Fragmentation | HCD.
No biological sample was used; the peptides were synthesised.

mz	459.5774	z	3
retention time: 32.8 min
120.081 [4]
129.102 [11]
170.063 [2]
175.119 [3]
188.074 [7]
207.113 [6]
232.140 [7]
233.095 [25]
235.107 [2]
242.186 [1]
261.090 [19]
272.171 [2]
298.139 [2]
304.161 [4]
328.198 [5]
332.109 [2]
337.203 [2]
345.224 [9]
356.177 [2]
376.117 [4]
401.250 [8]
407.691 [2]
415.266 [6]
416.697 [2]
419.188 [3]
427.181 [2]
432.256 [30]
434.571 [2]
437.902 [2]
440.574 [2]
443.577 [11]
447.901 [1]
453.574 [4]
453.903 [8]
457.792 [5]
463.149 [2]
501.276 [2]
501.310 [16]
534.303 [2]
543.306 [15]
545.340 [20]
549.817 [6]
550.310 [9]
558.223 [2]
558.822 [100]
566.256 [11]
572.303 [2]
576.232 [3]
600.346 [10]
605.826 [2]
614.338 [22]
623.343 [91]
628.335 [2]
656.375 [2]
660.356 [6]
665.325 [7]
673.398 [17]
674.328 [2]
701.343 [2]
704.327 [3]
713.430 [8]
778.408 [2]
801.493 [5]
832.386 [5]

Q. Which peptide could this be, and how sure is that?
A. MEDSLKQLSLGR
Match probability: 99%

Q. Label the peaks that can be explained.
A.
558.822 y10 2+
623.343 y11 2+
432.256 y4
233.095 a2
614.338 y11-H2O 2+
545.340 y5
261.090 b2
673.398 y6
501.310 y9 2+
345.224 y3
550.310 y10-NH3 2+
453.903 precursor-NH3 3+
401.250 y7 2+
232.140 y2
549.817 y10-H2O 2+
328.198 y3-NH3
457.792 y8 2+
832.386 b7
801.493 y7
453.574 precursor-H2O 3+
376.117 b3
576.232 b5
175.119 y1
704.327 b6
416.697 b7 2+
463.149 b4
656.375 y6-NH3
558.223 b5-H2O
332.109 int. EDS
337.203 y6 2+
407.691 b7-H2O 2+
242.186 int. LK
Looks chimeric with: ARTTAVLVFDER/3 at m/z 459.92, with y2 304.161, y3 419.188, b5 501.276, y4 566.256, b6 600.346, y5 665.325, b7 713.430, y6 778.408